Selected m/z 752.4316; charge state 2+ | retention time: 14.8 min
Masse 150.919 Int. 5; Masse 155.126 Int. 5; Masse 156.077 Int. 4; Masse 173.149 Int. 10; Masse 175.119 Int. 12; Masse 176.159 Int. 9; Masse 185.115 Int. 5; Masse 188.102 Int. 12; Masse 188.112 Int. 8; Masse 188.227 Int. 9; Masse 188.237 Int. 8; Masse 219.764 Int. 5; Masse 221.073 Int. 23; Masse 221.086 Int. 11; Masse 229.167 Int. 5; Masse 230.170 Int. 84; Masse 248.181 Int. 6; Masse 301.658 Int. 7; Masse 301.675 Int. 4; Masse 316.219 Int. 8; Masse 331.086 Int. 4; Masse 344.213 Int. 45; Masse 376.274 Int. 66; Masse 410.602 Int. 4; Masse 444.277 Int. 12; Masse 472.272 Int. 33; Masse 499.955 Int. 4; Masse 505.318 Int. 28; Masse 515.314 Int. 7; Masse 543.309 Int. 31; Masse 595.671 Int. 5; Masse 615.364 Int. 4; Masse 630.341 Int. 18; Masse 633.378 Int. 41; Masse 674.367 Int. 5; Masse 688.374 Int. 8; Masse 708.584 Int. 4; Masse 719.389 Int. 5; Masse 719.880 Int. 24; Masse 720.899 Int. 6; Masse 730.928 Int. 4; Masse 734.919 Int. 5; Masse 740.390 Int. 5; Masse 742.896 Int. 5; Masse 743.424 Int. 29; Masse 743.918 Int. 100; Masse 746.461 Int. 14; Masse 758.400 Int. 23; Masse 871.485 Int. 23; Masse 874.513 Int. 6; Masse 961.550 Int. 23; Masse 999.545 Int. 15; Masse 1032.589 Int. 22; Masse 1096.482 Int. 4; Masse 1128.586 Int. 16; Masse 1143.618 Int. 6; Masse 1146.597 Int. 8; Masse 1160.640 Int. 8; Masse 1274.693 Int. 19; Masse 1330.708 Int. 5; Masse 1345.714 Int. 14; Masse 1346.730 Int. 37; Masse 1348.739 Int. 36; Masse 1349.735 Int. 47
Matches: {"[TMT6plex]-NQASQIQEK[TMT6plex]": 0.99}
Modifications: a TMT 6/10/11-plex tag on the N-terminus and a TMT 6/10/11-plex tag on K9; Molecular formula: C58[13C]8H112N16[15N]2O21; Mass error: +1.9 ppm; Backbone bonds with an ion: 8 of 8; From protein: HAMP domain-containing protein (E8L03_17095, A0ABX6NIQ4); Species: Oceanidesulfovibrio marinus
Fragment assignments:
376.274: y1
505.318: y2
633.378: y3
746.461: y4
874.513: y5
961.550: y6
1032.589: y7
1160.640: y8
344.213: b1
472.272: b2
543.309: b3
630.341: b4
758.400: b5
871.485: b6
999.545: b7
1128.586: b8
615.364: y3-H2O
1143.618: y8-NH3
740.390: b5-H2O
316.219: a1
444.277: a2
515.314: a3
743.424: p-H2O++
743.918: p-NH3++
230.170: intact tag

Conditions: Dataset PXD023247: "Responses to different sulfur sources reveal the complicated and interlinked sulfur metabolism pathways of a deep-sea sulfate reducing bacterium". Sample: Oceanidesulfovibrio marinus. A sulfate-reducing bacterium isolated from deep-sea cold seep sediment was grown in sulfate-reducing medium with different added sulfur sources (sulfate, thiosulfate, sulfite, sulfide) or incubated in situ at a cold seep versus the laboratory, and its proteome was compared by TMT-labelled quantitative proteomics. The runs are high-pH reverse-phase fractions of a pooled TMT-labelled peptide mixture. Sample conditions: run type: fraction series; strain: CS1; material: cells. The digestion used trypsin. MS2 spectra: HCD, acquired on Q Exactive Plus.